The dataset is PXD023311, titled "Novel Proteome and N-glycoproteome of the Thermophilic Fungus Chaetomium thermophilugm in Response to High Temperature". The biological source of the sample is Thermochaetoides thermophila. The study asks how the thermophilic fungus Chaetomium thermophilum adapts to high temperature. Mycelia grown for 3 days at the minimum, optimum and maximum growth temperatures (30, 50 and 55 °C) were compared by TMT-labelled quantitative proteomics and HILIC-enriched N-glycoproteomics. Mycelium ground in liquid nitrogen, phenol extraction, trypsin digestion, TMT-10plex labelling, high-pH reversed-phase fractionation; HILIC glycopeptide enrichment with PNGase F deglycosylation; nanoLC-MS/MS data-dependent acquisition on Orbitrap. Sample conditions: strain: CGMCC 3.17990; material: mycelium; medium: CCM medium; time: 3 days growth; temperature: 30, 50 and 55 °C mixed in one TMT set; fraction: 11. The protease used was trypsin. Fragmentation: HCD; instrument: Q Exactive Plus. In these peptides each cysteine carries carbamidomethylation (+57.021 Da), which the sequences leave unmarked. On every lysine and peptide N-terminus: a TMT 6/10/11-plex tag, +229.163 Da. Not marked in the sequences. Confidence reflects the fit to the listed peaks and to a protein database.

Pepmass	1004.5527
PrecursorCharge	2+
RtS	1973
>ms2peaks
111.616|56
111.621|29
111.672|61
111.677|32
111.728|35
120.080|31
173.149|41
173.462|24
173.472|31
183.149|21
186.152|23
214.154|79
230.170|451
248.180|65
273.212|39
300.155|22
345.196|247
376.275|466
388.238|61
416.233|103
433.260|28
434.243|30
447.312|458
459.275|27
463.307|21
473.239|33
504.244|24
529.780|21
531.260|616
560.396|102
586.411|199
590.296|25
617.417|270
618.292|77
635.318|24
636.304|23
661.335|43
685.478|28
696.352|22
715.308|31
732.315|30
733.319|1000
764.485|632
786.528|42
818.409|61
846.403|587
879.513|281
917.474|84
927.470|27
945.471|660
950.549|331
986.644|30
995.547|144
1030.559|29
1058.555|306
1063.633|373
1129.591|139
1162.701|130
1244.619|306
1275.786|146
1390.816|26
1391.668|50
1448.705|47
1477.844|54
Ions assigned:
y(1) +K	376.28
y(2) +A	447.31
y(3) +I	560.40
y(4) +G	617.42
y(5) +F	764.49
y(6) +D	879.51
y(7) +A	950.55
y(8) +L	1063.63
y(9) +V	1162.70
y(10) +L	1275.79
y(11) +D	1390.82
y(12) +S	1477.84
b(1) +D	345.20
b(2) +A	416.23
b(3) +D	531.26
b(4) +S	618.29
b(5) +D	733.32
b(6) +L	846.40
b(7) +V	945.47
b(8) +L	1058.56
b(9) +A	1129.59
b(10) +D	1244.62
b(12) +FG	1448.71
b(5)-H2O	715.31
a(2)	388.24
a(4)	590.30
a(6)	818.41
a(7)	917.47
a(8)	1030.56
precursor-H2O++	995.55
int. LAD	300.16
immonium F	120.08
tag ion	230.17
Possible identities:
1. DADSDLVLADFGIAK (prob. 99%)
Mods: only the fixed ones; Elemental formula: C84[13C]8H148N18[15N]2O29; Monoisotopic mass: 2007.0930 Da; Precursor mass error: -1.1 ppm; Share of listed intensity explained: 87%; Bonds covered: 14 of 14; Protein match: calcium/calmodulin-dependent protein kinase (CTHT_0057770, G0SCM6); Residues: 154-168; Species: Chaetomium thermophilum; Residues whose order the peaks leave open: none